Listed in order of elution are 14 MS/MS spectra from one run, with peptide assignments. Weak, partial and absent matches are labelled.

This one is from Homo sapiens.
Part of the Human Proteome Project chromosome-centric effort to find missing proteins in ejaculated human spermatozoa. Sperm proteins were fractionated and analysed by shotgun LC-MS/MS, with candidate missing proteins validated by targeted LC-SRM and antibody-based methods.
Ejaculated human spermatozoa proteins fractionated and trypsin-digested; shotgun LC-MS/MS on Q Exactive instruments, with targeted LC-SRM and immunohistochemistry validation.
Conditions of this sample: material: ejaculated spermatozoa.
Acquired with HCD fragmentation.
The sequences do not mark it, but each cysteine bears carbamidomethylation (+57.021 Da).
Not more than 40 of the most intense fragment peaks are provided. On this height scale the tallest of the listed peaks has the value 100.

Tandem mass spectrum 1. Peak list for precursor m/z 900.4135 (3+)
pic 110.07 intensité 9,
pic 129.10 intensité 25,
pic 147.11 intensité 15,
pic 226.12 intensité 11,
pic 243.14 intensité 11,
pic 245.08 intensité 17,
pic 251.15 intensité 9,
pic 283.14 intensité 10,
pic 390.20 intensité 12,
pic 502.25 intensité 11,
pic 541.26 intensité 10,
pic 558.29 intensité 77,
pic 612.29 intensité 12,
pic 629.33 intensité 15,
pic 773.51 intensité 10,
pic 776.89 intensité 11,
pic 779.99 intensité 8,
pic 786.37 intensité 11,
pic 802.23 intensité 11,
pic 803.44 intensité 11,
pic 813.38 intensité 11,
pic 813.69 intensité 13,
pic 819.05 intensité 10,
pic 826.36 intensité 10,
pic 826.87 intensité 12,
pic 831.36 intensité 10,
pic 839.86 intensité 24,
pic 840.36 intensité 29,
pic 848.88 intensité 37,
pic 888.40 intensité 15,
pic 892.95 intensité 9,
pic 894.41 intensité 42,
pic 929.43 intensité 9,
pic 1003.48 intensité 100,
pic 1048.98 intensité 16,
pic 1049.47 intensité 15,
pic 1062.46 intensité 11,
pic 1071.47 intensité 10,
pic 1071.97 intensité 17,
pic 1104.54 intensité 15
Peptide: EDVNKQEEKNEDHTPNYAPANEK, 0.90
Formula: C112H171N33O45 | Intensity explained: 74% | Protein match: Equatorin (EQTN, Q9NQ60) | Protein positions: 35-57 | Measured neutral mass: 2698.219 Da
Peak assignments: 110.07 is imm H; 129.10 is y1-18; 147.11 is y1; 243.14 is internal NK; 245.08 is b2; 283.14 is internal PAN; 390.20 is y3; 502.25 is y9^2+; 541.26 is y5-17; 558.29 is y5; 612.29 is y6-17; 629.33 is y6; 826.36 is b7-17; 839.86 is b14-18^2+; 840.36 is b14-17^2+; 848.88 is b14^2+; 888.40 is b15-18^2+; 894.41 is parent-18^3+; 1003.48 is y9; 1062.46 is b18-18^2+; 1071.47 is b18^2+; 1071.97 is b18^2+ isotope; 1104.54 is y10

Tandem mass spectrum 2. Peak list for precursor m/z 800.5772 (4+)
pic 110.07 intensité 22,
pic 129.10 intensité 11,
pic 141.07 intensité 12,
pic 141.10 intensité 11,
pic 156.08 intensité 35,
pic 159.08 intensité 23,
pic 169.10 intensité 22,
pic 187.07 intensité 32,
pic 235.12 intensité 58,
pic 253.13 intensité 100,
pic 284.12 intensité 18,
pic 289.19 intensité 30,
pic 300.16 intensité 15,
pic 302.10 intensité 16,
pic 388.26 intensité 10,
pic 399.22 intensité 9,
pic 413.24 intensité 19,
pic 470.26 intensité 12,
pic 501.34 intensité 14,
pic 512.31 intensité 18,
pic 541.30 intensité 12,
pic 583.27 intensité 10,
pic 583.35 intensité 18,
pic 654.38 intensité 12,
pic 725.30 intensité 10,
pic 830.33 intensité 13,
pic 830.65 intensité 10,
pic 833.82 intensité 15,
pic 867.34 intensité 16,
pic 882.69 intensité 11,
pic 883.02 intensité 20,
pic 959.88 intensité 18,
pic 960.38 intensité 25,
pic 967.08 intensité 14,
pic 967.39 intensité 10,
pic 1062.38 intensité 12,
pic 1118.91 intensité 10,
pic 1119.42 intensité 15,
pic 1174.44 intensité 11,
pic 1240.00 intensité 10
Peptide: GEDPALQICCHPGCTPRPACCHCPDPH, 0.90
Formula: C128H195N43O42S6 | Intensity explained: 50% | Protein match: Arylsulfatase A (ARSA, P15289) | Protein positions: 480-506 | Measured neutral mass: 3198.280 Da
Peak assignments: 110.07 is imm H; 156.08 is y1; 159.08 is a2; 187.07 is b2; 235.12 is y2-18; 253.13 is y2; 284.12 is internal DPA; 302.10 is b3; 583.27 is b6; 725.30 is y24^4+; 830.33 is y20^3+; 959.88 is y16^2+; 960.38 is y16^2+ isotope

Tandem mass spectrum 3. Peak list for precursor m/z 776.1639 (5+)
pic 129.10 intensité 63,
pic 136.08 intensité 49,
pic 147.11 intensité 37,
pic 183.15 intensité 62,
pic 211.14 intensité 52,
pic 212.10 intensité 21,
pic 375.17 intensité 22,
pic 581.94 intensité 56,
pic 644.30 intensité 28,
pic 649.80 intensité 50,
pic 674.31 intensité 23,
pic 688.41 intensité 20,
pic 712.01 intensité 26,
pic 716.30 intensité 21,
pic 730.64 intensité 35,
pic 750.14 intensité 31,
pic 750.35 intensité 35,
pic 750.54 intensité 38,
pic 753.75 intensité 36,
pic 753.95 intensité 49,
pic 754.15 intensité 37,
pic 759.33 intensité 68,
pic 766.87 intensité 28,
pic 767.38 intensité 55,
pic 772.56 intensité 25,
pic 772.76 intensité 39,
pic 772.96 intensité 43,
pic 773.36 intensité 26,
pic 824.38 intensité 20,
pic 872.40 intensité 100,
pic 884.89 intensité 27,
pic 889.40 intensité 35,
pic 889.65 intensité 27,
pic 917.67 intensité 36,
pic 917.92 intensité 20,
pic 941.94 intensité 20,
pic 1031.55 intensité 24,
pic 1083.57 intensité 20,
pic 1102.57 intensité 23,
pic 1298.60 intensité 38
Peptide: LPLNEDVNKQEEKNEDHTPNYAPANEKN[Deamidated]GNYYK, 0.60
Measured neutral mass: 3875.783 Da
Peak assignments: 129.10 is y1-18; 136.08 is imm Y; 147.11 is y1; 183.15 is a2; 211.14 is b2; 212.10 is internal PN; 375.17 is internal PNY; 581.94 is y15^3+; 644.30 is y5; 649.80 is y11^2+; 712.01 is b18^3+; 759.33 is y6; 772.56 is parent-18^5+; 772.76 is parent-17^5+; 772.96 is parent-17^5+ isotope; 872.40 is y15^2+; 1298.60 is y11

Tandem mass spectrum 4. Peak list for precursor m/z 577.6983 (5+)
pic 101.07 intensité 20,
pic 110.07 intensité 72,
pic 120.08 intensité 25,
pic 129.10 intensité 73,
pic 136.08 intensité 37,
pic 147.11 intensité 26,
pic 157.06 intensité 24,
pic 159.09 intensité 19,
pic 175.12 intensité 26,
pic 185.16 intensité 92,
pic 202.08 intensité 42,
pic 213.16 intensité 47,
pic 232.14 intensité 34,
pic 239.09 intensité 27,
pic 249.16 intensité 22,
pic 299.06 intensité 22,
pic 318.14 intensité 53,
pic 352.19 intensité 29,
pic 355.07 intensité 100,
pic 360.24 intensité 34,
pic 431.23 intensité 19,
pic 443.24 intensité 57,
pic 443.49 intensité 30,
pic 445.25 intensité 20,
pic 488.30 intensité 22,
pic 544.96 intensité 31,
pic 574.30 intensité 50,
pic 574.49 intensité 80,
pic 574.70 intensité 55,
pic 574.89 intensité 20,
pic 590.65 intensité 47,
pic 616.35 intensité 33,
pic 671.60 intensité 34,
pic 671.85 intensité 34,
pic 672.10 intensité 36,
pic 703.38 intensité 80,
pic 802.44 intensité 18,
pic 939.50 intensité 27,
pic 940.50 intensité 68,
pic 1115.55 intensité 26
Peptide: SNTEERLWVHGLSKEQTSVSGAQKGR, 0.90
Formula: C121H198N40O42 | Intensity explained: 47% | Protein match: Semenogelin-1 (SEMG1, P04279) | Protein positions: 160-185 | Measured neutral mass: 2883.455 Da
Peak assignments: 101.07 is imm Q; 110.07 is imm H; 159.09 is imm W; 175.12 is y1; 202.08 is b2; 232.14 is y2; 352.19 is y7^2+; 360.24 is y3; 445.25 is y9^2+; 488.30 is y4; 544.96 is y16^3+; 574.30 is parent-17^5+; 574.49 is parent-17^5+ isotope; 574.70 is parent-17^5+ 2nd isotope; 574.89 is parent-17^5+ 3rd isotope; 590.65 is y17^3+; 616.35 is y6; 703.38 is y7; 802.44 is y8; 1115.55 is b9

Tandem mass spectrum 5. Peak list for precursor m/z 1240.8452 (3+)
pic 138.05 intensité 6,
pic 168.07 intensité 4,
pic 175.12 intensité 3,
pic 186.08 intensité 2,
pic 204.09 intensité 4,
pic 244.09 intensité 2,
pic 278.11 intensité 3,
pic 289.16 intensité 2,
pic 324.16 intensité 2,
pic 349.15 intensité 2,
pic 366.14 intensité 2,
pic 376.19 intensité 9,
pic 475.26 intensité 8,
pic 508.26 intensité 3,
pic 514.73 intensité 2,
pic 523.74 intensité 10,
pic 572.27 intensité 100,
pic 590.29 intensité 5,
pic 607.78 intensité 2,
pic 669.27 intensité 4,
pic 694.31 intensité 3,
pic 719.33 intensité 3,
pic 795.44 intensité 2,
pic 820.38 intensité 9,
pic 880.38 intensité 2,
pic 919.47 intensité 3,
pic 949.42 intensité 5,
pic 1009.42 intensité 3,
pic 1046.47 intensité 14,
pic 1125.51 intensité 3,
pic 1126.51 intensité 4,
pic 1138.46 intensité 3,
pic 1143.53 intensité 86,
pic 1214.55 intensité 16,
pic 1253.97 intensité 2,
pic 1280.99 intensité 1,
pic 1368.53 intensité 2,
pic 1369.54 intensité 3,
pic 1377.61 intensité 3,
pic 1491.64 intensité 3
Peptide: GLAHEGEGEEETENN[Deamidated]DSETAENYAPPETEDVSNR, 0.40 or GLAHEGEGEEETEN[Deamidated]NDSETAENYAPPETEDVSNR, 0.35 or GLAHEGEGEEETENNDSETAEN[Deamidated]YAPPETEDVSNR, 0.20
Positional isomers that this scan does not fully resolve.
Protein match: Sperm acrosome membrane-associated protein 1 (SPACA1, Q9HBV2) | Protein positions: 40-73 | Measured neutral mass: 3719.514 Da
Peak assignments, taking the likeliest candidate: 175.12 is y1; 244.09 is internal EN; 278.11 is internal NY; 289.16 is y2; 324.16 is internal PPE; 349.15 is internal NYA; 376.19 is y3; 475.26 is y4; 508.26 is b5; 514.73 is y9-18^2+; 523.74 is y9^2+; 572.27 is y10^2+; 590.29 is y5; 607.78 is y11^2+; 669.27 is internal PPETED; 694.31 is b7; 719.33 is y6; 820.38 is y7; 880.38 is b9; 949.42 is y8; 1009.42 is b10; 1046.47 is y9; 1125.51 is y10-18; 1126.51 is y10-17; 1138.46 is b11; 1143.53 is y10; 1214.55 is y11; 1253.97 is b23^2+; 1280.99 is b24-17^2+; 1368.53 is b13; 1369.54 is b13 isotope; 1377.61 is y12

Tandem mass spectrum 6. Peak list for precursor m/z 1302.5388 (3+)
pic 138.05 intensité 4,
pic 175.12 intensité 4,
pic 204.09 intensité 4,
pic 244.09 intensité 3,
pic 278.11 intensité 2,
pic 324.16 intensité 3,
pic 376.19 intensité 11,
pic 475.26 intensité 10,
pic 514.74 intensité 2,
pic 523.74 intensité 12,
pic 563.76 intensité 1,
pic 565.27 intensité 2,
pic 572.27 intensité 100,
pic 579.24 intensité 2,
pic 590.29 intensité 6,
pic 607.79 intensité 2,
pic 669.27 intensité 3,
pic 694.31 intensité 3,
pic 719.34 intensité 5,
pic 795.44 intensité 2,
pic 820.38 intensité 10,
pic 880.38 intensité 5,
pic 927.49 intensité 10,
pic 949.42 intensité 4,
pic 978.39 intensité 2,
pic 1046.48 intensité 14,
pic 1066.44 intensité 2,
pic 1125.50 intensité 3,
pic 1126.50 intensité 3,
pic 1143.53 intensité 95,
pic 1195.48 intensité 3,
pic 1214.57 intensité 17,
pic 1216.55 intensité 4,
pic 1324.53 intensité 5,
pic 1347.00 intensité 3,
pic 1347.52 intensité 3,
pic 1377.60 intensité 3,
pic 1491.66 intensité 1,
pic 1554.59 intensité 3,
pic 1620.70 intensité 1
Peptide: DAGLAHEGEGEEETENNDSETAENYAPPETEDVSNR, 0.99
Formula: C156H233N45O73 | Intensity explained: 89% | Protein match: Sperm acrosome membrane-associated protein 1 (SPACA1, Q9HBV2) | Protein positions: 38-73 | Measured neutral mass: 3904.595 Da
Peak assignments: 175.12 is y1; 244.09 is b3; 278.11 is internal NY; 324.16 is internal PPE; 376.19 is y3; 475.26 is y4; 514.74 is y9-18^2+; 523.74 is y9^2+; 563.76 is y10-17^2+; 565.27 is b6; 572.27 is y10^2+; 590.29 is y5; 607.79 is y11^2+; 669.27 is internal PPETED; 694.31 is b7; 719.34 is y6; 820.38 is y7; 880.38 is b9; 949.42 is y8; 1046.48 is y9; 1066.44 is b11; 1125.50 is y10-18; 1126.50 is y10-17; 1143.53 is y10; 1195.48 is b12; 1214.57 is y11; 1324.53 is b13; 1491.66 is y13; 1620.70 is y14

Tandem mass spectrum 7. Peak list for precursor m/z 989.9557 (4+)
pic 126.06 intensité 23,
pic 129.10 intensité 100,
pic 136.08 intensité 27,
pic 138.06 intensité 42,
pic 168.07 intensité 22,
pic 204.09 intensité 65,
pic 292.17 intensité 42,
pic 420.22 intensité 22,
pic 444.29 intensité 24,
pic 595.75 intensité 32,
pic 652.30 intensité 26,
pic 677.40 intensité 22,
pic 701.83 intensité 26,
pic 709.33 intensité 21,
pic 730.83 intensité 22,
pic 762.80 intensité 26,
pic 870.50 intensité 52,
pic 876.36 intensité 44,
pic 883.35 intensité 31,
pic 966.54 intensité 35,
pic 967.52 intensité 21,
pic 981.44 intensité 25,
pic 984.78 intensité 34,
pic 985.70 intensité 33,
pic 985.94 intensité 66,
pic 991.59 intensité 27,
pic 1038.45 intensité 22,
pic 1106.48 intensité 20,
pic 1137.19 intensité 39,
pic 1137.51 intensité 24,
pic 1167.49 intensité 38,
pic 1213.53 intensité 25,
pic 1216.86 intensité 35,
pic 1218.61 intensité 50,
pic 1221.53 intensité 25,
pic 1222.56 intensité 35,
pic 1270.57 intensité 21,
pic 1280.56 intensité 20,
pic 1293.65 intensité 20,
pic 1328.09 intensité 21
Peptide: YKQESSESHNIVITEHEVAQDDHLTQQYNEDRN, 0.90
Formula: C165H250N50O64 | Intensity explained: 35% | Protein match: Semenogelin-2 (SEMG2, Q02383) | Protein positions: 546-578 | Measured neutral mass: 3955.794 Da
Peak assignments: 136.08 is imm Y; 292.17 is b2; 420.22 is b3; 595.75 is b10^2+; 652.30 is b11^2+; 701.83 is b12^2+; 709.33 is y11^2+; 985.70 is parent-17^4+; 985.94 is parent-17^4+ isotope; 1106.48 is y18^2+; 1167.49 is y9; 1221.53 is y20^2+; 1222.56 is y31^3+; 1270.57 is b22^2+; 1280.56 is y10

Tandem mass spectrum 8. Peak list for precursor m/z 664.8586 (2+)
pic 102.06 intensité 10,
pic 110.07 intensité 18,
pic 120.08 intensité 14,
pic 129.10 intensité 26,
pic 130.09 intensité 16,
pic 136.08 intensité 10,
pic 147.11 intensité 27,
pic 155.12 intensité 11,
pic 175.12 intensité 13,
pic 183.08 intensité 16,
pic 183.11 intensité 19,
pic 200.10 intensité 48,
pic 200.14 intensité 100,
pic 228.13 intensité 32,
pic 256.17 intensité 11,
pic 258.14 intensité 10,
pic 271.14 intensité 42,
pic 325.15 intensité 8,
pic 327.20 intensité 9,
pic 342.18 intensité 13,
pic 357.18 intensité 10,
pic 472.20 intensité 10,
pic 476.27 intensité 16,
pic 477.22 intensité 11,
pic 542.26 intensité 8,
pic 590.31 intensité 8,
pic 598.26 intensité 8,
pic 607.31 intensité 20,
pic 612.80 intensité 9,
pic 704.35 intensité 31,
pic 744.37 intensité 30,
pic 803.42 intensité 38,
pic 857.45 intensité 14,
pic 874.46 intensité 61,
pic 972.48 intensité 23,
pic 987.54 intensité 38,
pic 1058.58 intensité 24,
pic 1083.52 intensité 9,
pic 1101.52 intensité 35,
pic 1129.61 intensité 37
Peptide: [Carbamyl]-RAALAVNICAAR, 0.90
Formula: C54H97N21O16S | Intensity explained: 30% | Protein match: T-complex protein 1 subunit zeta-2 (CCT6B, Q92526) | Protein positions: 17-28 | Measured neutral mass: 1327.703 Da
Peak assignments: 175.12 is y1; 256.17 is internal AAL; 327.20 is internal VNI; 590.31 is y5; 704.35 is y6; 803.42 is y7; 874.46 is y8; 987.54 is y9; 1058.58 is y10; 1129.61 is y11
Likely co-fragmented peptide: NLEDIHMSLEK, 2+, precursor 664.83. Ions: 147.11 is y1; 228.13 is b2; 357.18 is b3; 472.20 is b4; 476.27 is y4; 607.31 is y5; 744.37 is y6; 857.45 is y7; 972.48 is y8; 1101.52 is y9

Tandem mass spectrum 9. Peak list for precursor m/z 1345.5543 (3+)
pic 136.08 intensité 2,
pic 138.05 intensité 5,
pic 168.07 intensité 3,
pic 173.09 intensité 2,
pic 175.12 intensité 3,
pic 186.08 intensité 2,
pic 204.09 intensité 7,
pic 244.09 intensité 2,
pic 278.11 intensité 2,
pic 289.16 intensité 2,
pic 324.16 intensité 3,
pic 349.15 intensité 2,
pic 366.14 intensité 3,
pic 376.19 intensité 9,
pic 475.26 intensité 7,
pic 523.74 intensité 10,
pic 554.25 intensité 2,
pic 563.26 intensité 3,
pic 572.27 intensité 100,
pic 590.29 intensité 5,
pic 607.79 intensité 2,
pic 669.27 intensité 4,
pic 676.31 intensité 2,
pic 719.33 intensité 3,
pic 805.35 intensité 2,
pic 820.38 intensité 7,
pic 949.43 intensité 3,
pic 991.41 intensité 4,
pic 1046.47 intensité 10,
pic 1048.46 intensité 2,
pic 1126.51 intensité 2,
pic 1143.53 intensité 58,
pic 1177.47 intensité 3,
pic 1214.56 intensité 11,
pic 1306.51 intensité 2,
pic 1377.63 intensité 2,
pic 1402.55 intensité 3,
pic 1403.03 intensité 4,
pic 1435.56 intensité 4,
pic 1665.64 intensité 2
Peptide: QDAGLAHEGEGEEETENN[Deamidated]DSETAENYAPPETEDVSNR, 0.20 or QDAGLAHEGEGEEETEN[Deamidated]NDSETAENYAPPETEDVSNR, 0.20 or QDAGLAHEGEGEEETENNDSETAEN[Deamidated]YAPPETEDVSNR, 0.20 or QDAGLAHEGEGEEETENNDSETAENYAPPETEDVSNR at M+1, 0.15
Measured neutral mass: 4033.641 Da
Peak assignments, taking the likeliest candidate: 136.08 is imm Y; 173.09 is internal TA; 175.12 is y1; 244.09 is b2; 278.11 is internal NY; 289.16 is y2; 324.16 is internal PPE; 349.15 is internal NYA; 376.19 is y3; 475.26 is y4; 523.74 is y9^2+; 554.25 is internal PPETE; 563.26 is y10-18^2+; 572.27 is y10^2+; 590.29 is y5; 607.79 is y11^2+; 669.27 is internal PPETED; 676.31 is b7-17; 719.33 is y6; 805.35 is b8-17; 820.38 is y7; 949.43 is y8; 991.41 is b10-17; 1046.47 is y9; 1126.51 is y10-17; 1143.53 is y10; 1177.47 is b12-17; 1214.56 is y11; 1306.51 is b13-17; 1377.63 is y12; 1435.56 is b14-17; 1665.64 is b16-17

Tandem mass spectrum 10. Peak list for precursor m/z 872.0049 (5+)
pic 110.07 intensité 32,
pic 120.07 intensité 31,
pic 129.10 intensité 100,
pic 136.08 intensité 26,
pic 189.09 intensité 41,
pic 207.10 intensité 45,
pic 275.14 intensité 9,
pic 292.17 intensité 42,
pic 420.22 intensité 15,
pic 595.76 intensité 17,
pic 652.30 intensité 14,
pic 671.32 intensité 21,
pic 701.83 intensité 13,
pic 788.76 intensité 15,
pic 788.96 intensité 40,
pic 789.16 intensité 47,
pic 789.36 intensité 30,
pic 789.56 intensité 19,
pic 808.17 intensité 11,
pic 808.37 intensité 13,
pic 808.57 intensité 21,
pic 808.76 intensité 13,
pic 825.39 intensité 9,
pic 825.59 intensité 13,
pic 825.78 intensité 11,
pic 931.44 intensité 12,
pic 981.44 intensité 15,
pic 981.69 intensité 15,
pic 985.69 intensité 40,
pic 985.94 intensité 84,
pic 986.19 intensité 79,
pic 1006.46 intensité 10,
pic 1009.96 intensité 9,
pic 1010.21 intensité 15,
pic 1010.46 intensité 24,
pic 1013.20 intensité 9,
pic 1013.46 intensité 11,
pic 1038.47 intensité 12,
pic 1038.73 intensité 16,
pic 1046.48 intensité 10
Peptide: YKQESSESHNIVITEHEVAQDDHLTQQYN[Deamidated]EDRNPIST, 0.75 or YKQESSESHNIVITEHEVAQDDHLTQQYNEDRN[Deamidated]PIST, 0.05
Positional isomers that this scan does not fully resolve.
Protein match: Semenogelin-2 (SEMG2, Q02383) | Protein positions: 546-582 | Measured neutral mass: 4354.988 Da
Peak assignments, taking the likeliest candidate: 110.07 is imm H; 120.07 is y1; 136.08 is imm Y; 189.09 is y2-18; 207.10 is y2; 275.14 is b4^2+; 292.17 is b2; 420.22 is b3; 595.76 is b10^2+; 652.30 is b11^2+; 671.32 is b17^3+; 701.83 is b12^2+; 931.44 is y8; 1006.46 is b17^2+; 1046.48 is y9

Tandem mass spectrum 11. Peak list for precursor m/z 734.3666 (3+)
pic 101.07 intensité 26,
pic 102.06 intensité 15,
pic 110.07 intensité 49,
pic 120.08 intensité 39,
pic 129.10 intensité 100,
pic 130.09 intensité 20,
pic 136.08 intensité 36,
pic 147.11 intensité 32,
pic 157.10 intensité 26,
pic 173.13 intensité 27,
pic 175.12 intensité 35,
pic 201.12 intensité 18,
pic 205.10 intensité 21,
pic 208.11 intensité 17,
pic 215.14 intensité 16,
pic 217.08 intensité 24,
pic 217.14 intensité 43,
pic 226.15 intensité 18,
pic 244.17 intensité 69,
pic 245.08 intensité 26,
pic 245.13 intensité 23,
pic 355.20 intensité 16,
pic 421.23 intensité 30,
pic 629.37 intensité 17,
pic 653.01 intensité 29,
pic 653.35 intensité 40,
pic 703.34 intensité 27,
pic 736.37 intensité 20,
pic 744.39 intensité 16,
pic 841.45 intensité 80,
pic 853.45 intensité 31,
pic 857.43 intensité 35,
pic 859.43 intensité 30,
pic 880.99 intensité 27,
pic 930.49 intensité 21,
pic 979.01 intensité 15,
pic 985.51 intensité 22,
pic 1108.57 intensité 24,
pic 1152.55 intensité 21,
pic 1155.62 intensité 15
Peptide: DEPPGPPEQVGLSQFHLEPK, 0.90
Formula: C99H149N25O32 | Intensity explained: 51% | Protein match: Leucine-rich repeat-containing protein 37B (LRRC37B, Q96QE4) | Protein positions: 246-265 | Measured neutral mass: 2200.078 Da
Peak assignments: 101.07 is imm Q; 102.06 is imm E; 110.07 is imm H; 120.08 is imm F; 129.10 is y1-18; 130.09 is y1-17; 147.11 is y1; 217.08 is a2; 226.15 is y2-18; 244.17 is y2; 245.08 is b2; 355.20 is y3-18; 653.01 is y18^3+; 653.35 is y18^3+ isotope; 853.45 is y15^2+; 930.49 is y17^2+; 979.01 is y18^2+; 985.51 is y8; 1155.62 is y10

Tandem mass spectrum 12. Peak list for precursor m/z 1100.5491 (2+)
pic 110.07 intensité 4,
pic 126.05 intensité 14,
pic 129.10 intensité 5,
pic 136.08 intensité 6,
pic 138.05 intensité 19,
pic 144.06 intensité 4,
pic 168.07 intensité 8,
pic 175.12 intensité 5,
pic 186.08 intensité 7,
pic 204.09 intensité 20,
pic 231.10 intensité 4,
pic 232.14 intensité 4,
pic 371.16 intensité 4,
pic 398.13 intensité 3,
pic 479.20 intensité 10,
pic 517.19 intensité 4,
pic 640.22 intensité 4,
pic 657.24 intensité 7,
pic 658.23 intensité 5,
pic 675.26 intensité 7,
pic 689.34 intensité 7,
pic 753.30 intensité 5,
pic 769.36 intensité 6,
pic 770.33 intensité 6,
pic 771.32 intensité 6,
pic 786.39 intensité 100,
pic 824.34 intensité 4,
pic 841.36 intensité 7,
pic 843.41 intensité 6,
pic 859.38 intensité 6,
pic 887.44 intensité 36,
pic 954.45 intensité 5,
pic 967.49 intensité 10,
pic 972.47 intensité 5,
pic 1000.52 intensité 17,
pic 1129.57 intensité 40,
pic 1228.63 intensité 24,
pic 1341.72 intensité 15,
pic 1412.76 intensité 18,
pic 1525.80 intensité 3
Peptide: SATEGNDIALVEITPPISCGR, 0.99
Formula: C92H154N26O34S | Intensity explained: 72% | Protein match: Acrosin (ACR, P10323) | Protein positions: 136-156 | Measured neutral mass: 2199.084 Da
Peak assignments: 175.12 is y1; 231.10 is internal TE; 232.14 is y2; 371.16 is b4-18; 479.20 is y4; 657.24 is b7-18; 658.23 is b7-17; 675.26 is b7; 689.34 is y6; 769.36 is y7-17; 770.33 is b8-18; 786.39 is y7; 841.36 is b9-18; 859.38 is b9; 887.44 is y8; 954.45 is b10-18; 972.47 is b10; 1000.52 is y9; 1129.57 is y10; 1228.63 is y11; 1341.72 is y12; 1412.76 is y13

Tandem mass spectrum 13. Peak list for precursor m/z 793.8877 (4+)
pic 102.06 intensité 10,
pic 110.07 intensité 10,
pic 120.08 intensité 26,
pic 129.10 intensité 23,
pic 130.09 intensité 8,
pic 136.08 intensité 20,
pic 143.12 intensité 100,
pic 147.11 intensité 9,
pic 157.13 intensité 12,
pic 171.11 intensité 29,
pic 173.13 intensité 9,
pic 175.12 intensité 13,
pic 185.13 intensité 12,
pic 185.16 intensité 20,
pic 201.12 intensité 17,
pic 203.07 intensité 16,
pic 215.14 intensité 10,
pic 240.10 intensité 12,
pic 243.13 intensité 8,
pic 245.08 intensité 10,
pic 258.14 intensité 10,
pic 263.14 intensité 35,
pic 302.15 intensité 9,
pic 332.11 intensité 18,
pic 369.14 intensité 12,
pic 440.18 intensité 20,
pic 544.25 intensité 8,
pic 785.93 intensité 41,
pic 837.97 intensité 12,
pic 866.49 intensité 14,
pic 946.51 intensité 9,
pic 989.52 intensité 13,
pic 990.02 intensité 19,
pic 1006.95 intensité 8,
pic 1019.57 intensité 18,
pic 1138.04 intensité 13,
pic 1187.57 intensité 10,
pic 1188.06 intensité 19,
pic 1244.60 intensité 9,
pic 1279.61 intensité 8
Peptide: GLSDELALVDLDEDKLKGETMDLQHGSPF, 0.90
Formula: C137H218N34O50S | Intensity explained: 44% | Protein match: L-lactate dehydrogenase A-like 6B (LDHAL6B, Q9BYZ2) | Protein positions: 92-120 | Measured neutral mass: 3171.522 Da
Peak assignments: 102.06 is imm E; 110.07 is imm H; 120.08 is imm F; 143.12 is a2; 171.11 is b2; 258.14 is b3; 263.14 is y2; 332.11 is internal SDE; 544.25 is y5; 1138.04 is y20^2+; 1187.57 is y21^2+; 1188.06 is y21^2+ isotope; 1279.61 is y23^2+

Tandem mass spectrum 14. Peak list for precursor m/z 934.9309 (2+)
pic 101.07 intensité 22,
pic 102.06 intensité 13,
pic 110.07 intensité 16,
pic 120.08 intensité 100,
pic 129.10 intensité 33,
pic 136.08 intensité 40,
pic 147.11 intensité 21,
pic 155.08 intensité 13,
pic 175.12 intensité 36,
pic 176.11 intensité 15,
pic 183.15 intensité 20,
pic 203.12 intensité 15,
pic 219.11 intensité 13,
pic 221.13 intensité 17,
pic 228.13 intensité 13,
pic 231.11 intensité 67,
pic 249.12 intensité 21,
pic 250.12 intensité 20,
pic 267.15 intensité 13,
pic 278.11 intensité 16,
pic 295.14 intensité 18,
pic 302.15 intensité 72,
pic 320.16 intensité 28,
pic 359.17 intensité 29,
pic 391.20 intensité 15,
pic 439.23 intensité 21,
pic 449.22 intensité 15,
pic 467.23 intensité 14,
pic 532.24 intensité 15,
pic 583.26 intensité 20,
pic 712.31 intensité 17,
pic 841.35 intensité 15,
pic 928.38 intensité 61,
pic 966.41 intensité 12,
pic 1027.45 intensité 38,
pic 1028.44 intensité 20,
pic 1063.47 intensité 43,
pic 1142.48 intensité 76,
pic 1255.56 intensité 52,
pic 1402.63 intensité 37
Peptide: FTAFFLDVSEEMYNR, 0.99
Formula: C86H121N19O26S | Intensity explained: 74% | Measured neutral mass: 1867.847 Da
Peak assignments: 102.06 is imm E; 120.08 is imm F; 136.08 is imm Y; 175.12 is y1; 219.11 is internal AF; 221.13 is a2; 231.11 is b2-18; 249.12 is b2; 250.12 is internal YN-28; 267.15 is internal FF-28; 278.11 is internal YN; 295.14 is internal FF; 302.15 is b3-18; 320.16 is b3; 439.23 is a4; 449.22 is b4-18; 467.23 is b4; 583.26 is y4; 712.31 is y5; 841.35 is y6; 928.38 is y7; 1027.45 is y8; 1142.48 is y9; 1255.56 is y10; 1402.63 is y11